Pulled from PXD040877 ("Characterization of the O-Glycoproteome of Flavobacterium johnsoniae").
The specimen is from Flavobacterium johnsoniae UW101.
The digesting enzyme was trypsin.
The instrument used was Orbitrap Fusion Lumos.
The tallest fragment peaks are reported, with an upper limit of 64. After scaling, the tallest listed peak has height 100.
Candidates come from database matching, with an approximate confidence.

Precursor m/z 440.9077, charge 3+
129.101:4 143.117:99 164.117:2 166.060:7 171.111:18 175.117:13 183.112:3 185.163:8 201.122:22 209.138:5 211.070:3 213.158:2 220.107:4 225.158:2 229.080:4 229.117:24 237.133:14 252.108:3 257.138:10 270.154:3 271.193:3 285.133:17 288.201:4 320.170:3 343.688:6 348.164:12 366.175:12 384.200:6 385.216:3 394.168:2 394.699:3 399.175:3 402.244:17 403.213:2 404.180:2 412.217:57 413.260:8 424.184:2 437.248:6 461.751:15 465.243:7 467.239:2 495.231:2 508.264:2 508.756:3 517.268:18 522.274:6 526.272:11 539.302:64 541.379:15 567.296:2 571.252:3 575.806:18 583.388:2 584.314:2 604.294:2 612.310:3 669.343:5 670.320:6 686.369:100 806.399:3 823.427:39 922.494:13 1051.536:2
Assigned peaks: 175.117 is y1; 288.201 is y2; 402.244 is y3; 539.302 is y4; 270.154 is y4++; 686.369 is y5; 343.688 is y5++; 823.427 is y6; 412.217 is y6++; 922.494 is y7; 461.751 is y7++; 1051.536 is y8; 526.272 is y8++; 575.806 is y9++; 171.111 is b2; 385.216 is y3-NH3; 522.274 is y4-NH3; 669.343 is y5-NH3; 806.399 is y6-NH3; 567.296 is y9-NH3++; 143.117 is a2; 185.163 is int LV-CO; 201.122 is int VE-CO; 209.138 is int VH-CO; 213.158 is int LV; 229.117 is int VE; 237.133 is int VH; 252.108 is int HN; 257.138 is int HF-CO; 285.133 is int HF; 348.164 is int EVH-H2O; 366.175 is int EVH; 384.200 is int VHF; 399.175 is int FHN; 465.243 is int VEVH
Possible sequences: {"GLVEVHFHNLR": "99%"}
PTMs: none
Elemental formula: C60H93N19O15
Calculated mass: 1319.7099 Da
Bond coverage: 9 of 10
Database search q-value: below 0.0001
From protein: tRNA (guanine-N(1)-)-methyltransferase (trmD, A5FHV7)
Position in protein: 29-39
Protein's organism: Flavobacterium johnsoniae
Measured neutral mass: 1319.701 Da